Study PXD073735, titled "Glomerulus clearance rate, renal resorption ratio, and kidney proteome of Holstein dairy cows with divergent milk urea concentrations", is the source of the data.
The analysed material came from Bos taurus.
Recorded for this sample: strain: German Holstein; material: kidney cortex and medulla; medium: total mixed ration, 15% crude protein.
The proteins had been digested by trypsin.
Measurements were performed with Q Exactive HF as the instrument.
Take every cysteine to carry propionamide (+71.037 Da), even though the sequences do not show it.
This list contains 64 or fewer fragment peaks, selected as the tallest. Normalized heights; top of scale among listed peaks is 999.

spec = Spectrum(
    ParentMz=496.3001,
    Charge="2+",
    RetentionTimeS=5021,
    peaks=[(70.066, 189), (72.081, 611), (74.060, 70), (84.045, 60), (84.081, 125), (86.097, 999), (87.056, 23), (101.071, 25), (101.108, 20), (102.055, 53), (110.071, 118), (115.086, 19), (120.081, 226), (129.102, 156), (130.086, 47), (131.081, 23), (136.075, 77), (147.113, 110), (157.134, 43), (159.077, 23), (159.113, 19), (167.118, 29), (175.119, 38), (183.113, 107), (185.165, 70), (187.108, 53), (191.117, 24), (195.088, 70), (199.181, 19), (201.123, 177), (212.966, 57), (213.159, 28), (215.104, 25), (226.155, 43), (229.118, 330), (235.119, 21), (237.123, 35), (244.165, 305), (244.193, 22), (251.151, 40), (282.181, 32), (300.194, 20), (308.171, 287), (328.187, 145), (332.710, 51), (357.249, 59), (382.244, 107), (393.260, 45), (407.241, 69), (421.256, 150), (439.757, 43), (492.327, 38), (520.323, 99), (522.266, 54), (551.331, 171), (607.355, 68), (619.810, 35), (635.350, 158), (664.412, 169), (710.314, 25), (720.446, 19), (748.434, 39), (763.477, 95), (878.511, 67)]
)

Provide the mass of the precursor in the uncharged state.
A neutral mass of 990.586 Da follows from (m/z − 1.00728) × 2.

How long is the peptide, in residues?
Residues: 9.

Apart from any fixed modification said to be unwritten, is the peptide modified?
No modification to report.

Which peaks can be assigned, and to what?
y1 (147.113), y2 (244.165), y3 (357.249), y5 (551.331), y6 (664.412), y6^2+ (332.710), y7 (763.477), y7^2+ (382.244), y8 (878.511), y8^2+ (439.757), b2 (229.118), b3 (328.187), b6 (635.350), b7 (748.434), y1-H2O (129.102), y1-NH3 (130.086), y2-H2O (226.155), a2 (201.123), a3 (300.194), a6 (607.355), internal-VL-CO (185.165), internal-DV-CO (187.108), internal-GH (195.088), internal-VL (213.159), internal-DV (215.104), internal-HI (251.151), internal-LGH (308.171), internal-VLGH (407.241), internal-LGHI (421.256), P immonium (70.066), V immonium (72.081), K-NH3 immonium (84.081), L/I immonium (86.097), K immonium (101.108), H immonium (110.071)

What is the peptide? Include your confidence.
LDVLGHIPK, 99%

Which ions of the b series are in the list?
b2, b3, b6 and b7.

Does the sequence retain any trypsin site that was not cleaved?
The peptide contains none.

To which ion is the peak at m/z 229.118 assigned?
m/z 229.118: b2, the first 2 residues (LD), charge 1+.